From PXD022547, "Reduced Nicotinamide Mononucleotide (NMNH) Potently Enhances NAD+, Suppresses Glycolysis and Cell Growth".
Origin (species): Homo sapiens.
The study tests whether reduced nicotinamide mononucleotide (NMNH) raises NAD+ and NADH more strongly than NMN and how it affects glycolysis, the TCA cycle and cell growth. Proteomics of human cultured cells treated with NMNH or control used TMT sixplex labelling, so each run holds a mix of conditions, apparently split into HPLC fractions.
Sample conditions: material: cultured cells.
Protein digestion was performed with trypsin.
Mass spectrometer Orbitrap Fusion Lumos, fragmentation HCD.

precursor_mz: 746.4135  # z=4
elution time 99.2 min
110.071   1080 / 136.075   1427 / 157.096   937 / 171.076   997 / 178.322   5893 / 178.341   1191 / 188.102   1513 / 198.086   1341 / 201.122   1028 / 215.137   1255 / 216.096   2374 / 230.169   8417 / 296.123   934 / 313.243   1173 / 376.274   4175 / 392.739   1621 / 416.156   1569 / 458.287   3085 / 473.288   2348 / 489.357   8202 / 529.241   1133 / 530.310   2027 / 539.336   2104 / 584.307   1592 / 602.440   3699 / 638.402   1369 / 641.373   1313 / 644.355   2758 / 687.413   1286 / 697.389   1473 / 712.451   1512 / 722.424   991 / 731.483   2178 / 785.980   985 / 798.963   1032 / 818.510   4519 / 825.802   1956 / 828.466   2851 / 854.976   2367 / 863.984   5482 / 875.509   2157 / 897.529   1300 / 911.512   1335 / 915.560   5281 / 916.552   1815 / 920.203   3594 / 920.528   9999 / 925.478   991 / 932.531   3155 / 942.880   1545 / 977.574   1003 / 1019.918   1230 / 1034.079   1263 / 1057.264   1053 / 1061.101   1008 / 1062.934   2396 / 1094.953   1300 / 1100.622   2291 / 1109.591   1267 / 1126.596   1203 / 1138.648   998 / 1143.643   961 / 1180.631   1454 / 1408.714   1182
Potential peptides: {"NTMSLLAANNLLAGLRGEPMPSELK[TMT6plex]L": 0.90}
PTMs: a TMT 6/10/11-plex tag on K25; Theoretical neutral mass: 2981.6245 Da; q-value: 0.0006; From protein: Glyoxylate reductase/hydroxypyruvate reductase (GRHPR, Q9UBQ7); Location: 303-328; Protein's organism: Homo sapiens
Fragment matches: 920.528 = y15++, 230.169 = whole tag, 489.357 = y2+, 863.984 = y14++, 915.560 = y6+, 818.510 = y5+, 602.440 = y3+, 458.287 = y6++, 828.466 = y13++, 216.096 = b2+, 854.976 = y14-H2O++, 731.483 = y4+, 416.156 = b4-H2O+, 188.102 = a2+, 198.086 = b2-H2O+, 911.512 = y15-H2O++, 1034.079 = y17++, 529.241 = b5-H2O+, 201.122 = int SL, 1143.643 = y8+